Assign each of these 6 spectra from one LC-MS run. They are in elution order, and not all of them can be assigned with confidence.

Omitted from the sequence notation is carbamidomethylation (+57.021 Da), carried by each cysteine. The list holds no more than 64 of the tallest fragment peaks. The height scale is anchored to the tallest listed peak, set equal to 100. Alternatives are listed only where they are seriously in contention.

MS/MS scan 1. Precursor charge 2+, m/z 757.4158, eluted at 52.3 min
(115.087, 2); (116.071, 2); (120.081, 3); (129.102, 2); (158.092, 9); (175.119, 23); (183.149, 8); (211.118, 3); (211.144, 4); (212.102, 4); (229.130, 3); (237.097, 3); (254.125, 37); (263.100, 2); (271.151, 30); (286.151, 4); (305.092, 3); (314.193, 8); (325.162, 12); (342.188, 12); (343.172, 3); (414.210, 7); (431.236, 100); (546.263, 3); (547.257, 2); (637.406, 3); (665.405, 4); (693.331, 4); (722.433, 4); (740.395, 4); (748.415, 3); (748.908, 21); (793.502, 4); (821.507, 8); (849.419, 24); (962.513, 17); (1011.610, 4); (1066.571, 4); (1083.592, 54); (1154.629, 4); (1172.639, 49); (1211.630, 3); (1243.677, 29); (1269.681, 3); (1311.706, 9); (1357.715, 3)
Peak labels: none made
Candidates: not identified

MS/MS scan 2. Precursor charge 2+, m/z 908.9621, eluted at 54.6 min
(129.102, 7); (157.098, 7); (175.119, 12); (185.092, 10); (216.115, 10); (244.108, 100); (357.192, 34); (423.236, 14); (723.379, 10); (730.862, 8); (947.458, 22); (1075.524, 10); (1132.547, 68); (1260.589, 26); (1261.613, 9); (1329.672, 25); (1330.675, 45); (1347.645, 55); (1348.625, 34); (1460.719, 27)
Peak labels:
b2	244.108
y11	1132.547
y13	1347.645
b3	357.192
y14	1460.719
y12	1260.589
y8	947.458
y3	423.236
y1	175.119
a2	216.115
y10	1075.524
y14(2+)	730.862
Candidates:
* GWILSQGGASH(ox)ANVFTR (40%)

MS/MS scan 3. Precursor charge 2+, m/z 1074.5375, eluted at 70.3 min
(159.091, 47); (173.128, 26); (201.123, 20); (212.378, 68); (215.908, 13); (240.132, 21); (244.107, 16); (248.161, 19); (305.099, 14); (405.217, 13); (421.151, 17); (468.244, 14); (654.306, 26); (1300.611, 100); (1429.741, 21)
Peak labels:
y11	1300.611
W immonium	159.091
a2	173.128
y6	654.306
b2	201.123
y2	248.161
int(PCY)	421.151
int(GW)	244.107
y4	468.244
b4	405.217
Candidates:
* TVFGWQKPCYLLGEGYTK selected as M+1 (90%)
Modified residues: only the fixed ones; Calculated mass: 2146.0557 Da; Backbone bonds with an ion: 6 of 17; Protein match: Hopanoid biosynthesis associated radical SAM protein HpnH (SAMN04488557_2541, A0A1I7NKY4); Order not shown by the fragments: T1-V2, F3-G4, W5-K7, P8-L12, G13-E14, G15-Y16, T17-K18

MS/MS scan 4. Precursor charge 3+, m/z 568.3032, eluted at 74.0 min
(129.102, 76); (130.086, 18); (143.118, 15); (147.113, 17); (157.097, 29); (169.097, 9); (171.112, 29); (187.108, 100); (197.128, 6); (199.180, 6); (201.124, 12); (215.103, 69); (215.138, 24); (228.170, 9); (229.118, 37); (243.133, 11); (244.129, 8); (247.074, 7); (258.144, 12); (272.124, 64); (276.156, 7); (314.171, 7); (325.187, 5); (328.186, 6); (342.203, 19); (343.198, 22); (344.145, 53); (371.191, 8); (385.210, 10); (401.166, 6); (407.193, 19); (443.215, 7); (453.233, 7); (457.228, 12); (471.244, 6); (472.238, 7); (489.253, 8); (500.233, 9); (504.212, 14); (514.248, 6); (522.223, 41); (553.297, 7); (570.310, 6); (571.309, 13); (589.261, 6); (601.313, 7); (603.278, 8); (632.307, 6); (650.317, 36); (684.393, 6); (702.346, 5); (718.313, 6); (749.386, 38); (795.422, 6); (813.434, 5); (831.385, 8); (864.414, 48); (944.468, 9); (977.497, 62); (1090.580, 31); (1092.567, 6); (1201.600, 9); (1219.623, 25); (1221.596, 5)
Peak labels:
y1-H2O	129.102
int(GVS(fo))	272.124
y8	977.497
int(S(fo)VE)	344.145
y7	864.414
y4	522.223
y6	749.386
y5	650.317
y9	1090.580
b2	171.112
y10	1219.623
int(DVK)	343.198
int(VEI)	342.203
y3	407.193
y1-NH3	130.086
y1	147.113
a2	143.118
y4-H2O	504.212
y2-H2O	258.144
int(S(fo)VEI)	457.228
b4	385.210
y8(2+)	489.253
int(GVS(fo)V)	371.191
y2	276.156
int(VS(fo)V)	314.171
y10-H2O(2+)	601.313
int(VS(fo)VE)	443.215
y5-H2O	632.307
int(LDV)	328.186
int(EILD)	471.244
Candidates:
* LGVS(fo)VEILDVKDMEK (85%)
Modified residues: formylation on S4; Calculated mass: 1701.8859 Da; Mass error: +1.1 ppm; Backbone bonds with an ion: 12 of 14; Protein match: Probable cytosol aminopeptidase (pepA, A0A1I7NWD3); Order not shown by the fragments: L1-G2, V3-S4

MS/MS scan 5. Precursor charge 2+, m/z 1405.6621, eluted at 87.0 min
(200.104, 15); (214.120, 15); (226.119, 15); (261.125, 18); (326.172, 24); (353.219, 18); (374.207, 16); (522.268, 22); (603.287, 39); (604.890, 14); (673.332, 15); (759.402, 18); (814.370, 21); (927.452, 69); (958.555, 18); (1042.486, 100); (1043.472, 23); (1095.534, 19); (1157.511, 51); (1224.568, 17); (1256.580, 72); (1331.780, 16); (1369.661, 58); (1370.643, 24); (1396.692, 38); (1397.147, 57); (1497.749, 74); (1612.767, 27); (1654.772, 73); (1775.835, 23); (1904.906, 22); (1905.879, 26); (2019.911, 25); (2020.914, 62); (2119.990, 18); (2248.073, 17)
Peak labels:
y8	1042.486
y12	1497.749
y10	1256.580
y7	927.452
y16 iso1	2020.914
y11	1369.661
y9	1157.511
b6-NH3	603.287
y13	1612.767
y16	2019.911
y14	1775.835
y15	1904.906
y4	522.268
y6	814.370
y18(2+)	1095.534
b2	200.104
b7-H2O	673.332
Candidates:
* QAYSLGAVDEYDKIVDDIYEFAER selected as M+1 (99%)
Modified residues: none; Calculated mass: 2808.3130 Da; Backbone bonds with an ion: 14 of 23; Order not shown by the fragments: Q1-A2, Y3-G6, A7-V8, Y19-E20, F21-R24

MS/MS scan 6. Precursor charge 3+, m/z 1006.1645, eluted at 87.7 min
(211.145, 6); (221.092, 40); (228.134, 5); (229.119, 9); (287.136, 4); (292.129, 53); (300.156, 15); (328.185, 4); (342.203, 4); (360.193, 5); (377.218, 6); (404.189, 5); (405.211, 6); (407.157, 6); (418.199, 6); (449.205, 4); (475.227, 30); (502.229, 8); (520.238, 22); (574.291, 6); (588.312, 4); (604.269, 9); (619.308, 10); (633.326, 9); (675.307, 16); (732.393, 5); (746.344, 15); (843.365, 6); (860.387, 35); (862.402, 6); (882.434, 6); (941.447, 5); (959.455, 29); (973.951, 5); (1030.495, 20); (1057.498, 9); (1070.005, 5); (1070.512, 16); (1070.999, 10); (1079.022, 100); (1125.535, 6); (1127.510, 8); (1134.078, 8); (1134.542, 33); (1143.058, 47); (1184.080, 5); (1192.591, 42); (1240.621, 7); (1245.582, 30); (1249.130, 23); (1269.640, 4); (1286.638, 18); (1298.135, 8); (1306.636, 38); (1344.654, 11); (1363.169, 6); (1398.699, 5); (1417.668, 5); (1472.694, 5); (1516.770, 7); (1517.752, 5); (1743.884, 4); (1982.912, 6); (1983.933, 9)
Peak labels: none made
Candidates: unknown

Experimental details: The biological source of the sample is Hyphomicrobium sp. MC8b. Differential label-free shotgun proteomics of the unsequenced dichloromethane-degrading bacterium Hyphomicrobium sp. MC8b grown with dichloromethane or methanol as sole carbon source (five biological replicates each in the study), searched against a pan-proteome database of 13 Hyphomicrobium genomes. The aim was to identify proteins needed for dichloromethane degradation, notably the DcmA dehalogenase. The sample: strain: MC8b; material: cells; medium: mineral minimal medium; time: exponential phase; genome: PRJEB40967. Peptides were generated by digestion with trypsin. Mass spectrometer used: Q Exactive HF.